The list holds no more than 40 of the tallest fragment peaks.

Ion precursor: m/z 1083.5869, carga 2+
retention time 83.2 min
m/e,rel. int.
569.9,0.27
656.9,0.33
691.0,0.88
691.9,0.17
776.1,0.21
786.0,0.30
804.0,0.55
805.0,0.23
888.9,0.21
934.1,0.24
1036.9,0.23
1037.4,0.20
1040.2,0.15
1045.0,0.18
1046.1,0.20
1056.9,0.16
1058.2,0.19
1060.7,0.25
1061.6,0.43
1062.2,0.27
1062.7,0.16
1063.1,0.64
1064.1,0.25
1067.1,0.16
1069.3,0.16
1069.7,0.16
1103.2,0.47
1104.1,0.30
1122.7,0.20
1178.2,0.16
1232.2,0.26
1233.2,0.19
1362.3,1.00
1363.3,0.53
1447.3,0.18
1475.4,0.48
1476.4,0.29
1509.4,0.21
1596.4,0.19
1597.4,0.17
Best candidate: [+229.1629]-VLQSFPSDEGWPFAK[+229.1629] (prob. 0.99)
Modified residues: a TMT 6/10/11-plex tag on the N-terminus and a TMT 6/10/11-plex tag on K15 | Intensity explained: 72% | Bonds covered: 7 of 14 | Source protein: Divergent protein kinase domain 2A (DIPK2A, Q8NDZ4) | Position in protein: 217-231 | Taxon: Homo sapiens | Measured neutral mass: 2165.159 Da | Order not fixed by the main ion series: V1-Q3, P6-S7, G10-W11, P12-K15
Annotated peaks: 1362.3 [y10] | 691.0 [y4] | 1063.1 [y7] | 804.0 [b5] | 1363.3 [y10 isotope] | 1475.4 [b11] | 1103.2 [b8] | 656.9 [b4] | 786.0 [b5-H2O] | 1104.1 [b8 isotope] | 1476.4 [b11 isotope] | 569.9 [b3] | 1232.2 [b9] | 1064.1 [y7 isotope] | 934.1 [y6] | 805.0 [b5 isotope] | 1509.4 [y11] | 776.1 [a5] | 1596.4 [y12] | 1233.2 [b9 isotope] | 1447.3 [a11] | 691.9 [y4 isotope] | 1597.4 [y12 isotope] | 1178.2 [y8]

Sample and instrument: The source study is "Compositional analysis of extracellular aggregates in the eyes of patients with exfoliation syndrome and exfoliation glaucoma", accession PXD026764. Species sampled: Homo sapiens. Capsules decellularized, lysed in SDS, S-trap trypsin digestion, TMT 11-plex labeling, pH 9 reversed-phase step elution by ACN percentage, then low-pH C18 nanoLC on Orbitrap Fusion with MS3 reporter detection. Sample conditions: material: lens capsule; fraction: 35% acetonitrile elution step. The proteins had been digested by trypsin. MS2 spectra: CID, acquired on Orbitrap Fusion. Expect fragment mass errors of up to 0.5 m/z.